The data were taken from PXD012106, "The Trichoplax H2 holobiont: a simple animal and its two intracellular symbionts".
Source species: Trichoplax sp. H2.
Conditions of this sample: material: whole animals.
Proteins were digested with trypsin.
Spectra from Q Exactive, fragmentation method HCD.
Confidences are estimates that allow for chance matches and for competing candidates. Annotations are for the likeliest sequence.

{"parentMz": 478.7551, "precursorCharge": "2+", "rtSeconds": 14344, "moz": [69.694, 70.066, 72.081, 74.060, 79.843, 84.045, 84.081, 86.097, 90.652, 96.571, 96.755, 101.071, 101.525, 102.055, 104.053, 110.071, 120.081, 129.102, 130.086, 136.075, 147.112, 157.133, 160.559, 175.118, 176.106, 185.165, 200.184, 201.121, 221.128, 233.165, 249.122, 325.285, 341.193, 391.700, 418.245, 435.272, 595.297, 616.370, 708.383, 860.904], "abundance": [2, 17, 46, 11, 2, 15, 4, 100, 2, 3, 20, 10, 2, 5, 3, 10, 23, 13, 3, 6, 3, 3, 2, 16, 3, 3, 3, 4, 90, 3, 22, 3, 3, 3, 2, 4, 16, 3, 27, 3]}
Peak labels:
175.118,y_1
435.272,y_3
595.297,y_4
708.383,y_5
249.122,b_2
418.245,y_3-NH3
74.060,a_1
221.128,a_2
86.097,immonium L/I
120.081,immonium F
Match: TFLC[Carbamidomethyl]LFR, 0.95
Calculated mass: 955.4950 Da | Share of listed intensity explained: 61% | Bonds covered: 4 of 6 | Neutral mass: 955.496 Da | Residues the ladder does not order: T1-F2, L5-F6